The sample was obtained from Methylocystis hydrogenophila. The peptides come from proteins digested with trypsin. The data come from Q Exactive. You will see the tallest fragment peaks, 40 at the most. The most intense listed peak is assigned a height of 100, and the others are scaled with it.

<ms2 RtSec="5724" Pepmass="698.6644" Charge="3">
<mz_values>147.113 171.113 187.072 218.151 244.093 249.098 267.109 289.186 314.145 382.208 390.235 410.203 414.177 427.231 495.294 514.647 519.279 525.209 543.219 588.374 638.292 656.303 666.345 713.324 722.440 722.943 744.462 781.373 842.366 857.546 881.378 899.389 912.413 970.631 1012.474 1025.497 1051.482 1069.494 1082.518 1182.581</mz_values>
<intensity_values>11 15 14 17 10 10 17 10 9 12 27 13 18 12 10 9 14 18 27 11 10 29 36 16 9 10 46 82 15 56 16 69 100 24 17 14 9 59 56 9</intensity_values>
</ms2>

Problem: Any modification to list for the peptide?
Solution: No.

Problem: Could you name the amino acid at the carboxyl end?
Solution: Lysine, written K.

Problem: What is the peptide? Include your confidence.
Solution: EHFEIGEGLGLMDFETAAK (confidence 99%)

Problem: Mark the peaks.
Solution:
912.41 → y8
781.37 → y7
899.39 → b8
1069.49 → b10
1082.52 → y10
666.35 → y6
656.30 → b5
543.22 → b4
390.24 → y4
414.18 → b3
525.21 → b4-H2O
218.15 → y2
1012.47 → b9
267.11 → b2
713.32 → b6
881.38 → b8-H2O
842.37 → b7
1025.50 → y9
519.28 → y5
187.07 → internal GE
147.11 → y1
244.09 → internal GEG
289.19 → y3
638.29 → b5-H2O
249.10 → b2-H2O
1182.58 → b11
1051.48 → b10-H2O
Likely co-fragmented peptide: LGANAILGVSLAVAK/2 at m/z 698.93, with b2 171.11, b5 427.23, y6 588.37, y8 744.46, y9 857.55, y10 970.63